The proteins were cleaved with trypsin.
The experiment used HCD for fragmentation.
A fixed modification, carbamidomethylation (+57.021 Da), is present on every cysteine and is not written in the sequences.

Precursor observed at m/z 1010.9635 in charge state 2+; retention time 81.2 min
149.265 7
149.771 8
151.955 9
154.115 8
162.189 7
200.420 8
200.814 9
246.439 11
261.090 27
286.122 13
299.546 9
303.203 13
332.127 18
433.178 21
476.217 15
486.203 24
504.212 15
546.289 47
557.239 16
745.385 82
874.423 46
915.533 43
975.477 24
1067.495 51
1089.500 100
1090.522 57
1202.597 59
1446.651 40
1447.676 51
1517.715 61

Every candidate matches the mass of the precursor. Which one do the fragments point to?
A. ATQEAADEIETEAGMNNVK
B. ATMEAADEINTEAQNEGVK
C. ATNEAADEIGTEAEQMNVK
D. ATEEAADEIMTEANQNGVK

Answer B: ATMEAADEINTEAQNEGVK.

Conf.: very strong
Labelled peaks: 1089.500: y10 | 745.385: y7 | 1517.715: y14 | 1202.597: y11 | 546.289: y5 | 874.423: y8 | 1446.651: y13 | 261.090: int ME | 975.477: y9 | 486.203: b5-H2O | 433.178: b4 | 332.127: int MEA | 557.239: b6-H2O | 504.212: b5 | 476.217: a5 | 286.122: b3-H2O | 303.203: y3